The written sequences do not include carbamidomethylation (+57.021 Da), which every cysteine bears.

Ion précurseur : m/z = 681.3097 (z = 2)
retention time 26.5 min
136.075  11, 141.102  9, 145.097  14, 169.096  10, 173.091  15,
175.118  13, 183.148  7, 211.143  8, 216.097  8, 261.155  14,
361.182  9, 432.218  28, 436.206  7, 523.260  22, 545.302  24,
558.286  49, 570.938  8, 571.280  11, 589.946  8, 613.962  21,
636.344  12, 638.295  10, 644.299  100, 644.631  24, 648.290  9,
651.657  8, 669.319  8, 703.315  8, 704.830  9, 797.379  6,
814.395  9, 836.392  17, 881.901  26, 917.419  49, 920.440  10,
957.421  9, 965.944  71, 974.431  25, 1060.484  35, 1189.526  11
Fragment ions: 261.155 y2, 558.286 y5, 814.395 y7, 974.431 y8, 1189.526 y10, 173.091 b2, 669.319 y6-NH3, 797.379 y7-NH3, 145.097 a2
Assignment: TASQCQQPAENK
Certainty: high, 90%
PTMs: only the fixed ones; Mass error: +0.5 ppm; Explained intensity: 20%; Bond coverage: 5 of 11; Protein's organism: Homo sapiens; Neutral mass: 1360.605 Da; Termini: one end was not made by the enzyme; Residues whose order the peaks leave open: T1-A2, S3-Q4, P8-E10, N11-K12

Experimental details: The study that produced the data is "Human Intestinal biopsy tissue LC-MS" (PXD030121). The sample material stems from Homo sapiens. Sample details: material: colon biopsy tissue; clinical group: severe ulcerative colitis; treatment: none (no infliximab history). Digestion was done with trypsin. Acquired on Orbitrap Exploris 480 with HCD.